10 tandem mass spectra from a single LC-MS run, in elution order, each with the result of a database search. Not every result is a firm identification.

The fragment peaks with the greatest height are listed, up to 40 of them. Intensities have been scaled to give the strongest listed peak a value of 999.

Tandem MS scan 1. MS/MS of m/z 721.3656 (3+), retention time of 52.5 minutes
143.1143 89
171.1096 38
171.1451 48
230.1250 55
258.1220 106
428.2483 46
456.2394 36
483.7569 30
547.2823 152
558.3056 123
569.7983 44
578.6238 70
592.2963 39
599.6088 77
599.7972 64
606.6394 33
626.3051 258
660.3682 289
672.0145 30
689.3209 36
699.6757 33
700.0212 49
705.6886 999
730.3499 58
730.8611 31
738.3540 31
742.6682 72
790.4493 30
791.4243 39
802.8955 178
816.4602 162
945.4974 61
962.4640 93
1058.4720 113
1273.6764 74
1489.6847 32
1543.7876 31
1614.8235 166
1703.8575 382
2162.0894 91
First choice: IYRPSN(+0.98)GQVALPSLSNDSSR
Probability: 35%
Annotation: y9 = 962.4640, precursor = 2162.0894

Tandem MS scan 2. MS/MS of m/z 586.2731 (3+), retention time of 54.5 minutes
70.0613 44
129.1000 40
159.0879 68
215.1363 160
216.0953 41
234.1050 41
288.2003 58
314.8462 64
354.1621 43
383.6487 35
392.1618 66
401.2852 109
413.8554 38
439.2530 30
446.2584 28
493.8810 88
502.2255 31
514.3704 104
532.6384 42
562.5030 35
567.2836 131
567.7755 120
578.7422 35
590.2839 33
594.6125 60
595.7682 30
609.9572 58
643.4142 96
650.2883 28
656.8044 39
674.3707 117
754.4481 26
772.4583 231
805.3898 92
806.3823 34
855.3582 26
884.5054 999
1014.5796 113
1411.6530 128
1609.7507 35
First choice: no reliable match

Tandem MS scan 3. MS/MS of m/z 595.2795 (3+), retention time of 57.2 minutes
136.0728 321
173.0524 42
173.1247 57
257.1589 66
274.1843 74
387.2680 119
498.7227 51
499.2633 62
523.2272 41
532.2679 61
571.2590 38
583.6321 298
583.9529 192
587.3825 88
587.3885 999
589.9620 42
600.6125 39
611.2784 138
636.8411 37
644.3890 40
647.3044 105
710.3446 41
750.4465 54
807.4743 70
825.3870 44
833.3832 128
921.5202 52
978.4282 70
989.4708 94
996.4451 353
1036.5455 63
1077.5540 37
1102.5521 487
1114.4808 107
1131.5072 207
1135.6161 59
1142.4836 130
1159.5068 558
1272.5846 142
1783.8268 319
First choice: DGSTLHVDNGYISLVR and a calcium ion in place of two protons (+37.947 Da), position not fixed by the fragments
Probability: 90%
Protein's organism: Cuniculiplasma divulgatum
Annotation: Imm-Y = 136.0728, y2-NH3 = 257.1589, y2 = 274.1843, y3 = 387.2680, y5 = 587.3885, y11^2 = 636.8411, y6 = 750.4465, y7 = 807.4743, y8 = 921.5202, y9 = 1036.5455, y10 = 1135.6161, precursor = 1783.8268

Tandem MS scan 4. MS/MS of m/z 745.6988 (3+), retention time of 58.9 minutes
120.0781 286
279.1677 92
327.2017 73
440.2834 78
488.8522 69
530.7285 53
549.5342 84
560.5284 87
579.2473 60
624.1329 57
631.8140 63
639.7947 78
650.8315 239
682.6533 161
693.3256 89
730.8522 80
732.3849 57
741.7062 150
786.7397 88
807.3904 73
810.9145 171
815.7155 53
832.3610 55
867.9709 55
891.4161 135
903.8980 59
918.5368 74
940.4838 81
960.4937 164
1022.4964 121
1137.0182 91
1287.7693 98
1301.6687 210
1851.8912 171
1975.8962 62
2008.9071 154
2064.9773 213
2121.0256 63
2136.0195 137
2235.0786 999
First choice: VAEGEIGGLALTEPGAGSDAAAIK with a calcium ion in place of two protons (+37.947 Da) (unlocalised)
Probability: 40%
Annotation: y14^2 = 650.8315, y8 = 732.3849, y11-NH3 = 940.4838, b22 = 1975.8962, y22 = 2064.9773, y23 = 2136.0195, precursor = 2235.0786

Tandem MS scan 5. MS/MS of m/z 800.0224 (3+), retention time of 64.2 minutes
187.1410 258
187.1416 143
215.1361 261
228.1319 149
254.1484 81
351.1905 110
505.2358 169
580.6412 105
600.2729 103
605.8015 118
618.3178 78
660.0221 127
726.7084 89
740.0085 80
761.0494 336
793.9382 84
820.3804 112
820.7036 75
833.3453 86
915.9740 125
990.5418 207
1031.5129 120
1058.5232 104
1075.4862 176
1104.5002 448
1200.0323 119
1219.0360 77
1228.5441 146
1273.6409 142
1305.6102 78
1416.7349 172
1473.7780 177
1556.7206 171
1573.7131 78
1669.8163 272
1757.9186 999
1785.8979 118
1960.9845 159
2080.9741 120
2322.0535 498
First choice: LQYVGEDPTDSGGYFIIGGSER with a calcium ion in place of two protons (+37.947 Da) (unlocalised)
Probability: 40%
Annotation: y5 = 505.2358, y6 = 618.3178

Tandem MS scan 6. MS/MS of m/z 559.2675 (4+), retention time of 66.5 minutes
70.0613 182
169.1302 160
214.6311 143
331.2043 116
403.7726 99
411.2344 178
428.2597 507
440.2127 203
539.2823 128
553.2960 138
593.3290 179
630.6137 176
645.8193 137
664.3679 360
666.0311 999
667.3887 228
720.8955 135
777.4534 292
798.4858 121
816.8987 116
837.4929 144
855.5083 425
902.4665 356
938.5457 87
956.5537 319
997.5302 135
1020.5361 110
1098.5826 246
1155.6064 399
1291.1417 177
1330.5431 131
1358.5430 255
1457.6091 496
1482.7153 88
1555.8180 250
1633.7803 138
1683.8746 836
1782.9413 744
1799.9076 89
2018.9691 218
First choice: SQDTAVGDGTTTSVVLAGEFLK plus a calcium ion in place of two protons (+37.947 Da), site not determined
Probability: 40%
Annotation: y5 = 593.3290, y6 = 664.3679, y7 = 777.4534, y16^2 = 816.8987, a14 = 1330.5431, b14 = 1358.5430, b15 = 1457.6091, y20 = 2018.9691

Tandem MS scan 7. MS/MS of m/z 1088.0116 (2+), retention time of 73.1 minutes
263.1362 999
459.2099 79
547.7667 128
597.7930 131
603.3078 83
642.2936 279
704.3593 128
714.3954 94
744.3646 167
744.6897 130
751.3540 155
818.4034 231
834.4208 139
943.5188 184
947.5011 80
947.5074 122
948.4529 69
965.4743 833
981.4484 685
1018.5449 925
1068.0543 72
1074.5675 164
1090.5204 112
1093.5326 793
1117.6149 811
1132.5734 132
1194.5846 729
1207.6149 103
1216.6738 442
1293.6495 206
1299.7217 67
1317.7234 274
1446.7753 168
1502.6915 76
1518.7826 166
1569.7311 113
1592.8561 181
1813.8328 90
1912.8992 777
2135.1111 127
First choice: no peptide assigned

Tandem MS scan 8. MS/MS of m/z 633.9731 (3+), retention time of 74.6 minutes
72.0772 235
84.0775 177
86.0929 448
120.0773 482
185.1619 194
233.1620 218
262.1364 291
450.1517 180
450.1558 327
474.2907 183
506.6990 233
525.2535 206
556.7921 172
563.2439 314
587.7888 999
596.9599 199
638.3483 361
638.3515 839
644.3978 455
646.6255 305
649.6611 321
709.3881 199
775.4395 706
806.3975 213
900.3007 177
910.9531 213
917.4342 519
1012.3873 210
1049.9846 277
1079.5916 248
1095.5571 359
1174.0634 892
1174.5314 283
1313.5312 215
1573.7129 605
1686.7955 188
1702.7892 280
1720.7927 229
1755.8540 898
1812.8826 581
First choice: SGGSVNETELIMGLVIDK plus a potassium ion in place of a proton (+37.956 Da), site not determined
Probability: 90%
Protein's organism: Cuniculiplasma divulgatum
Annotation: y2 = 262.1364, y4 = 474.2907, y6 = 644.3978, y7 = 775.4395, y14^2 = 806.3975, b10 = 1012.3873, b13 = 1313.5312, y16 = 1755.8540, y17 = 1812.8826

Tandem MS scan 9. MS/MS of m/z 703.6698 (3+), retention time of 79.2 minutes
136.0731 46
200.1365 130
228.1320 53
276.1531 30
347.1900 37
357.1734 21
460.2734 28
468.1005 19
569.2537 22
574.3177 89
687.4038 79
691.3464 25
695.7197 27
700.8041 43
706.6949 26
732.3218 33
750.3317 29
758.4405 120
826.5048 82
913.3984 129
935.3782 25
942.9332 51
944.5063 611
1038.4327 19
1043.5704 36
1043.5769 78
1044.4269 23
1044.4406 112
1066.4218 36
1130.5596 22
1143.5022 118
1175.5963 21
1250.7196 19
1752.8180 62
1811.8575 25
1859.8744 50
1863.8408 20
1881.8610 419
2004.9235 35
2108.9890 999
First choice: NIEETYYMVGEALNLAEK and a sodium ion in place of a proton (+21.982 Da), position not fixed by the fragments
Probability: 90%
Annotation: Imm-Y = 136.0731, a2 = 200.1365, b2 = 228.1320, y2 = 276.1531, y3 = 347.1900, b3 = 357.1734, y4 = 460.2734, b5-H2O = 569.2537, y5 = 574.3177, y6 = 687.4038, b6-H2O = 732.3218, b6 = 750.3317, y7 = 758.4405, b7 = 913.3984, b8 = 1044.4406, b9 = 1143.5022, y15 = 1752.8180, y16-H2O = 1863.8408, y16 = 1881.8610, precursor = 2108.9890

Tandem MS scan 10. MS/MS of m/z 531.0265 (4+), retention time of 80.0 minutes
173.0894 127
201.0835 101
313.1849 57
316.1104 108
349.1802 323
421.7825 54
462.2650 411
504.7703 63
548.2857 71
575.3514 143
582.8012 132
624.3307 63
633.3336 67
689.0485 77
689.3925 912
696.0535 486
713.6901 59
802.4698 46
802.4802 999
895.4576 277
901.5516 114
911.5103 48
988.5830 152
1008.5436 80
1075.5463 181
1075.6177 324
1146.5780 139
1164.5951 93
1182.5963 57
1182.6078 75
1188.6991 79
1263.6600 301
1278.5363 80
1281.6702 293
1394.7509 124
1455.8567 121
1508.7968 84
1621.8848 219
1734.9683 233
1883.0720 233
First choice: no peptide assigned

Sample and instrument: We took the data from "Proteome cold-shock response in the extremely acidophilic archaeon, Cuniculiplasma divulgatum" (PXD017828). The sample was sourced from Cuniculiplasma divulgatum. Proteins were cut into peptides with trypsin.